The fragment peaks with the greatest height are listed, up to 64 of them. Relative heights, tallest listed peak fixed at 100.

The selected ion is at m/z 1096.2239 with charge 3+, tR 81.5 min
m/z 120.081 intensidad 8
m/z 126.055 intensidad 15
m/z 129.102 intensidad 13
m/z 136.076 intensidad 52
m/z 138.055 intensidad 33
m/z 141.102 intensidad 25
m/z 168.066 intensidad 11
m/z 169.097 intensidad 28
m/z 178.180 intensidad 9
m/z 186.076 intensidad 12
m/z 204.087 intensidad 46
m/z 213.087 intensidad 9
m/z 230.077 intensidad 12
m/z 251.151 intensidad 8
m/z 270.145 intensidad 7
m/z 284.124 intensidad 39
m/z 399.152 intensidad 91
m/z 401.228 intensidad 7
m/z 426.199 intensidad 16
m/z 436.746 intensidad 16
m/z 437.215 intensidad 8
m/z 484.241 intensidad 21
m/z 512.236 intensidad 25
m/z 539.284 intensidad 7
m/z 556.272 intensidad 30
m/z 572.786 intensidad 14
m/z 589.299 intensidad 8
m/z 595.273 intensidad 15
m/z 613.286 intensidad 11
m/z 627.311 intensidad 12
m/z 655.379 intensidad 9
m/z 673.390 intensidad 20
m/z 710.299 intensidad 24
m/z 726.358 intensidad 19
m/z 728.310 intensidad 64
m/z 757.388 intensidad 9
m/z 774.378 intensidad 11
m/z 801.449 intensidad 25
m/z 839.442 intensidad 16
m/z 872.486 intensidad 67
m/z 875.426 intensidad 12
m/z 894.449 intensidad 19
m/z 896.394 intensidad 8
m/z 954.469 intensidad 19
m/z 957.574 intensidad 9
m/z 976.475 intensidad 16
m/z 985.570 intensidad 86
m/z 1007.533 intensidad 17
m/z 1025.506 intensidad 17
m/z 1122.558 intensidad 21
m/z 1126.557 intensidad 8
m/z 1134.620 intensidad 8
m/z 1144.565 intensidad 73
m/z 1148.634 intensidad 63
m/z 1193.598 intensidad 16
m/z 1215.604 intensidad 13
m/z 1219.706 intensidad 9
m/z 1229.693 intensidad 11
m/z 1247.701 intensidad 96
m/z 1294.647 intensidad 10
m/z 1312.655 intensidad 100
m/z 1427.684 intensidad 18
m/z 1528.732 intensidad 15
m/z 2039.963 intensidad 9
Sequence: KGSITSVQAIYVPADDLTDPAPATTFAHLDAT, 0.99
Mods: none
Elemental formula: C146H228N36O50
Mass error: +2.8 ppm
Bond coverage: 16 of 31
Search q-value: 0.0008
Measured neutral mass: 3285.650 Da
Termini: one end was not made by the enzyme
Residues the ladder does not order: K1-V7, P13-L17, P22-A23, H28-T32
Fragment assignments: 120.08 [imm. F] | 136.08 [imm. Y] | 169.10 [b2-NH3] | 213.09 [internal-DP] | 251.15 [internal-HL] | 270.15 [internal-PAT] | 284.12 [internal-PAD] | 399.15 [internal-PADD] | 401.23 [b8^2] | 436.75 [b9^2] | 437.22 [internal-AHLD] | 512.24 [internal-PADDL] | 539.28 [internal-PAPATT] | 556.27 [y5] | 572.79 [y11^2] | 589.30 [internal-PATTFA] | 613.29 [internal-PADDLT] | 627.31 [y6] | 655.38 [b7-H2O] | 673.39 [b7] | 774.38 [y7] | 801.45 [b8] | 872.49 [b9] | 875.43 [y8] | 957.57 [a10] | 976.48 [y9] | 985.57 [b10] | 1126.56 [y11-H2O] | 1144.57 [y11] | 1148.63 [b11] | 1215.60 [y12] | 1219.71 [a12] | 1229.69 [b12-H2O] | 1247.70 [b12] | 1294.65 [y13-H2O] | 1312.66 [y13] | 1427.68 [y14] | 1528.73 [y15] | 2039.96 [y20]

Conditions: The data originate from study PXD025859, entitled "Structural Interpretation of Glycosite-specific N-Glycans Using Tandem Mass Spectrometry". The sample: organism: Mus musculus; material: brain; treatment: untreated; extract: MAX glycopeptide enrichment. Protein digestion was performed with trypsin. Mass spectrometer Orbitrap Fusion Lumos, fragmentation HCD.